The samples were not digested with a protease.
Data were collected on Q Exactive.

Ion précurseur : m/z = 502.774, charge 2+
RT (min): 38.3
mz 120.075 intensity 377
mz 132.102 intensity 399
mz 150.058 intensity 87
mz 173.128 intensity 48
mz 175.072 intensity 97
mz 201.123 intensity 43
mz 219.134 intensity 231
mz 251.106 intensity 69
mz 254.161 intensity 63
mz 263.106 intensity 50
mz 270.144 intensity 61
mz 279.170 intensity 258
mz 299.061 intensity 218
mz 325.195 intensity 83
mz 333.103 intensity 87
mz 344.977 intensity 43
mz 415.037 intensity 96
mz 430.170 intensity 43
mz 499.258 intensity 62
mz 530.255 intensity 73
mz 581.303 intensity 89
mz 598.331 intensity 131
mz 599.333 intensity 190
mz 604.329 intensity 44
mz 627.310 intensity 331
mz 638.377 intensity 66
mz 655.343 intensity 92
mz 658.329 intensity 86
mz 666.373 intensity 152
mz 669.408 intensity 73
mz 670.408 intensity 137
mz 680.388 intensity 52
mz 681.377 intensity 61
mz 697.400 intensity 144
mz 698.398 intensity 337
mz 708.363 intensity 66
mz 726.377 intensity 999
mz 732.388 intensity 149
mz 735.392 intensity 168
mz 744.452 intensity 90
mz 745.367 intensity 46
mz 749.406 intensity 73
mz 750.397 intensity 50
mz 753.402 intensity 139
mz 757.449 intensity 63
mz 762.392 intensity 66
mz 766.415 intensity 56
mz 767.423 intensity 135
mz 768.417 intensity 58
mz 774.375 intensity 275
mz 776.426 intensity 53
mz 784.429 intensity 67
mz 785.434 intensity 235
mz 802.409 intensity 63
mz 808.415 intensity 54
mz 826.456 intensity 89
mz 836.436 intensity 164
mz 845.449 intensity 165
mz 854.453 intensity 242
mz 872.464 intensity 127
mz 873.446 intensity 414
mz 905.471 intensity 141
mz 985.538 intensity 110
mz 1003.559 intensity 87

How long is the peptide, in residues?
Residues: 10.

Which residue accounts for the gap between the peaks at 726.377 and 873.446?
Delta = 147.069; match: phenylalanine (F) (residue mass 147.068).

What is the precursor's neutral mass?
1003.533 Da, obtained as 2 × (m/z − 1.00728).

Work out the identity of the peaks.
132.10 -> y1 +L; 279.17 -> y2 +F; 808.42 -> y8; 905.47 -> y9 +P; 655.34 -> b7; 726.38 -> b8 +A; 873.45 -> b9 +F; 708.36 -> b8-H2O; 845.45 -> a9

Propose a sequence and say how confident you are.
{"VPKADSGAFL": "confident, 99%"}

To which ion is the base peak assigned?
Ion b8 is the peak at m/z 726.377: the first 8 residues (VPKADSGA), charge 1+.

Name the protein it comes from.
Integral membrane protein DGCR2/IDD (DGCR2, P98153), residues 2 to 11.

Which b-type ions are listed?
b7, b8 and b9.

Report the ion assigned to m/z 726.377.
Peak at m/z 726.377, assigned b8: the first 8 residues (VPKADSGA), charge 1+.